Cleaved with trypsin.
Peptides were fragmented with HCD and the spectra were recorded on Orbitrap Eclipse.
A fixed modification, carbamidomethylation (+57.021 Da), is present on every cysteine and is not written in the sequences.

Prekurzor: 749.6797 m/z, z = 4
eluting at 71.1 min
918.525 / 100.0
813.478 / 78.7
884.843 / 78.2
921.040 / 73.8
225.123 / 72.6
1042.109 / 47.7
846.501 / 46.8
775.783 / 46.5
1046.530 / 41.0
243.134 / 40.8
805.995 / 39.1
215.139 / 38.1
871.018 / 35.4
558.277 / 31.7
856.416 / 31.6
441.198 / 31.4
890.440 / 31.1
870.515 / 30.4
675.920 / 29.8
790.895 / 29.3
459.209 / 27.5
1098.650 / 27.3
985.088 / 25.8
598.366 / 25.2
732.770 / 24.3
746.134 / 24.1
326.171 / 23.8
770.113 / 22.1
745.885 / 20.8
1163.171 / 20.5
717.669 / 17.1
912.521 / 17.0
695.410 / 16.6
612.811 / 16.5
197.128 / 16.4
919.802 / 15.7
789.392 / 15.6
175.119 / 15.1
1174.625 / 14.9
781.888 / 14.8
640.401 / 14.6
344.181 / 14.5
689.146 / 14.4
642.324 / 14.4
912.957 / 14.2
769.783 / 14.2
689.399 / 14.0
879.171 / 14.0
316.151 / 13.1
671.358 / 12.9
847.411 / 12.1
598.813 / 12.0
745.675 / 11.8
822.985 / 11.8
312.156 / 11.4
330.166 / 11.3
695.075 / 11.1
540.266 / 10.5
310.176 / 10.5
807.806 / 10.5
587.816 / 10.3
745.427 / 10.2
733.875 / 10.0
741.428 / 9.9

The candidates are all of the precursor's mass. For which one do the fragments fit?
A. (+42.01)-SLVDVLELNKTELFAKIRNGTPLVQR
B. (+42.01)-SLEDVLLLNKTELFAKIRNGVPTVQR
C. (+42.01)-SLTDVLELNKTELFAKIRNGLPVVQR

Answer: C
For the b and y ions, the match counts are 3 for A, 3 for B and 23 for C.

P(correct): 99%
Assignments: 175.119 [y1], 197.128 [int. PV], 215.139 [a2], 225.123 [b2-H2O], 243.134 [b2], 312.156 [int. LTD-H2O], 316.151 [int. TDV], 326.171 [b3-H2O], 330.166 [int. LTD], 344.181 [b3], 441.198 [b4-H2O], 459.209 [b4], 540.266 [b5-H2O], 558.277 [b5], 598.366 [y5], 640.401 [y11++], 671.358 [b6], 675.920 [y12++], 689.146 [y24++++], 689.399 [y24++++ M+1], 695.075 [y18+++], 695.410 [y18+++ M+1], 732.770 [y19+++], 745.427 [p-NH3++++], 745.675 [p-NH3++++ M+1], 775.783 [y20+++], 805.995 [y14++], 813.478 [y21+++], 846.501 [y22+++], 870.515 [y15++], 871.018 [y15++ M+1], 884.843 [y23+++], 912.521 [y16-NH3++], 918.525 [y24+++], 921.040 [y16++], 985.088 [y17++], 1042.109 [y18++], 1098.650 [y19++], 1163.171 [y20++]
Likely co-fragmented peptide: ELAAVRTVCSHIENMIKGVTFGFQYK [z=4] - 310.176 [y2], 642.324 [y5], 741.428 [b7], 789.392 [y6], 890.440 [y7], 1046.530 [y9], 1174.625 [y10]